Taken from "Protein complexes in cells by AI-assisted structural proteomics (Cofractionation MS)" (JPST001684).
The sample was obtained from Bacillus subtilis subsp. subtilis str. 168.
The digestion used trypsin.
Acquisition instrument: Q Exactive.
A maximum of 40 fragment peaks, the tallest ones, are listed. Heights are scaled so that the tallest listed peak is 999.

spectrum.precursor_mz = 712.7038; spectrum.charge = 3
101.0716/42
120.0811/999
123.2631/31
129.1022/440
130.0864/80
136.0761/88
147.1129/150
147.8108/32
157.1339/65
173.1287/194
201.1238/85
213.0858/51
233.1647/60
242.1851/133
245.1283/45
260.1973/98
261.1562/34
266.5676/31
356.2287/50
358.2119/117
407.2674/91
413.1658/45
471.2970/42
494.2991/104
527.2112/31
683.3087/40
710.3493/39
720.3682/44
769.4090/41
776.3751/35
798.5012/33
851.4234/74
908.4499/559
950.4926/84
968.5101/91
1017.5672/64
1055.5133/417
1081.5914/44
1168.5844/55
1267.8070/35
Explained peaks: 147.11 = y1 +K, 260.20 = y2 +L, 407.27 = y3 +F, 494.30 = y4 +S, 851.42 = y7 +NQD, 908.45 = y8 +G, 1055.51 = y9 +F, 1168.58 = y10 +L, 720.37 = y13^2+ +ALS, 242.19 = b2 +LK, 356.23 = b3 +N, 968.51 = b9, 1081.59 = b10 +L, 129.10 = y1-H2O, 130.09 = y1-NH3, 776.38 = y14-NH3^2+, 950.49 = b9-H2O, 173.13 = LS-CO internal, 201.12 = LS internal, 213.09 = PD internal, 413.17 = PDEA internal, 101.07 = immonium Q, 120.08 = immonium F
Call: LKNPDEALSLFGNQDSFLK (almost certain, 99%)
Molecular formula: C96H150N24O31; Calculated monoisotopic mass: 2135.0899 Da; Mass error: -0.1 ppm; Backbone bonds with an ion: 11 of 18; From protein: PhoH-like protein (phoH, P46343); Protein positions: 12-30; Observed mass: 2135.090 Da; Residues the ladder does not order: L1-K2, P4-E6, A7-S9, N13-D15